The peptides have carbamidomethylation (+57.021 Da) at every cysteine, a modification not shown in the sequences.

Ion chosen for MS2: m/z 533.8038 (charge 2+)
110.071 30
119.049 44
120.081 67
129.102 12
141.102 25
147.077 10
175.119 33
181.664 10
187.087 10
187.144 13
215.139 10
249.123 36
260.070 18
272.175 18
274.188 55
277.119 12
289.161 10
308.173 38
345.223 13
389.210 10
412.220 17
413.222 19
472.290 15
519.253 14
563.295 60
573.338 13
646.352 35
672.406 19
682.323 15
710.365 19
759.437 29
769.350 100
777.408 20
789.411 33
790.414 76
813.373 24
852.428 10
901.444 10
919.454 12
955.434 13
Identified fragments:
| m/z | ion |
|---|---|
| 175.119 | y(1) |
| 274.188 | y(2) |
| 646.352 | y(6) |
| 759.437 | y(7) |
| 308.173 | b(3) |
| 110.071 | H immonium |
Proposed peptide: LGHLGISDVR [99%]
PTMs: none
Chemical formula: C46H79N15O14
Monoisotopic mass: 1065.5931 Da
Share of listed intensity explained: 21%
Bonds covered: 4 of 9
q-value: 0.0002
From protein: Phosphoribosylformylglycinamidine synthase subunit PurS (purS, I6Y8S6)
Protein positions: 29-38
Measured neutral mass: 1065.593 Da

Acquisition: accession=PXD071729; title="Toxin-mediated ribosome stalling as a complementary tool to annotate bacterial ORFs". The sample under study is from Mycobacterium tuberculosis H37Rv. Digestion: trypsin. The mass spectrometer was Orbitrap Eclipse.